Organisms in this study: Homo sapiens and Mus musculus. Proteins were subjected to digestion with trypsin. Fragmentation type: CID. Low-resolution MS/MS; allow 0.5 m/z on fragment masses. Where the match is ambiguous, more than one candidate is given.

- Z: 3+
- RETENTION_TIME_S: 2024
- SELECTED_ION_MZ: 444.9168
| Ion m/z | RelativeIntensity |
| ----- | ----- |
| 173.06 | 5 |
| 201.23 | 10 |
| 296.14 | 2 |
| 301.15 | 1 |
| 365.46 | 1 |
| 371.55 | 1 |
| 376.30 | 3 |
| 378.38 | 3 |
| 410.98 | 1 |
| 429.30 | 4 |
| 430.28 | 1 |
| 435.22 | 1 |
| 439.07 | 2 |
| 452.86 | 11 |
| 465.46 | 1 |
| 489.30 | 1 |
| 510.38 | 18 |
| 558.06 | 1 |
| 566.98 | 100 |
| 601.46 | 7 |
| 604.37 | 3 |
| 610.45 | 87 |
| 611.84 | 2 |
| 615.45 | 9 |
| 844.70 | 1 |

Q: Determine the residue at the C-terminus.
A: Lysine (K).

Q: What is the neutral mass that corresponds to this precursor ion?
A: In daltons, 1331.729, from (m/z − 1.00728) × 3.

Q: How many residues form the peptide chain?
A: It contains 9 residues.

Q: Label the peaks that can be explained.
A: 173.06: a2; 201.23: b2; 296.14: b3-H2O; 376.30: y1; 378.38: y7+++; 429.30: b4; 430.28: b4 iso1; 452.86: y5++; 510.38: y6++; 566.98: y7++; 601.46: y8-H2O++; 604.37: y3; 610.45: y8++

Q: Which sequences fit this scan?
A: ISLDYHDIK[TMT6plex]
Probability correct: 99%

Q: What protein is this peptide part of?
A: Intermembrane lipid transfer protein VPS13C (Vps13c, Q8BX70, Mus musculus), residues 961 to 969.

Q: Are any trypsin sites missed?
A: Zero missed sites.